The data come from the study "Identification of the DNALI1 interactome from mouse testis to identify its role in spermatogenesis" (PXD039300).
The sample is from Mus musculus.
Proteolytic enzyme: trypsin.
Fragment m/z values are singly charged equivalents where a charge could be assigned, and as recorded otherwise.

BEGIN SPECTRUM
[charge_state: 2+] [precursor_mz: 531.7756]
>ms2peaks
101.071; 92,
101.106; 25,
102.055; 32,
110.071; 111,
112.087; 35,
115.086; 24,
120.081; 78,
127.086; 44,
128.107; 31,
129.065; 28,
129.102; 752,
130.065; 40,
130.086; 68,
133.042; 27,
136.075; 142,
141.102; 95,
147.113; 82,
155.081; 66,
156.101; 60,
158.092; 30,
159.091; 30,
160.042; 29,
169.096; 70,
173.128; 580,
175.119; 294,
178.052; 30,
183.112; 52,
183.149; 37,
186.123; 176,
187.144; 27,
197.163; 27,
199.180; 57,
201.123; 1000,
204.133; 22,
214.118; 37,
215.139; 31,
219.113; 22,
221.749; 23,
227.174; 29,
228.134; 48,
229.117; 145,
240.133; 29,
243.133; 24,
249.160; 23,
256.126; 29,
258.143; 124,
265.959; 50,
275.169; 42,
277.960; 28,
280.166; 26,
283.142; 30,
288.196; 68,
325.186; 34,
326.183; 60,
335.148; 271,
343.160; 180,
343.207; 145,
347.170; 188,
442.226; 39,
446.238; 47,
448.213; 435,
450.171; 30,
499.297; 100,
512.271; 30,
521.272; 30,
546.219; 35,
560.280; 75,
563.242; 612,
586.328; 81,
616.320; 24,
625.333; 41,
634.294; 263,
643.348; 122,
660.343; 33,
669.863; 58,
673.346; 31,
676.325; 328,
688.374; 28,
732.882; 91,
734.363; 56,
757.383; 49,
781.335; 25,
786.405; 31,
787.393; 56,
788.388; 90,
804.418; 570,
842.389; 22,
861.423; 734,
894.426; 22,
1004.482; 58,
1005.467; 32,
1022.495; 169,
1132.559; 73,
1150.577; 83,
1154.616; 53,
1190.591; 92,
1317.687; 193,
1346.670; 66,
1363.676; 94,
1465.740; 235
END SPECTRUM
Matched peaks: 101.106 = a1, 102.055 = imm(E), 129.102 = y1-H2O, 130.086 = y1-NH3, 133.042 = imm(C(cam)), 147.113 = y1, 159.091 = imm(W), 186.123 = y2-H2O, 204.133 = y2, 240.133 = b2-H2O, 258.143 = b2, 275.169 = y3, 734.363 = y6, 842.389 = b7-NH3
ID: KEAWC[Carbamidomethyl]LAGK - 0.90
Modifications: carbamidomethylation on C5; Molecular formula: C47H75N13O13S; Share of listed intensity explained: 13%; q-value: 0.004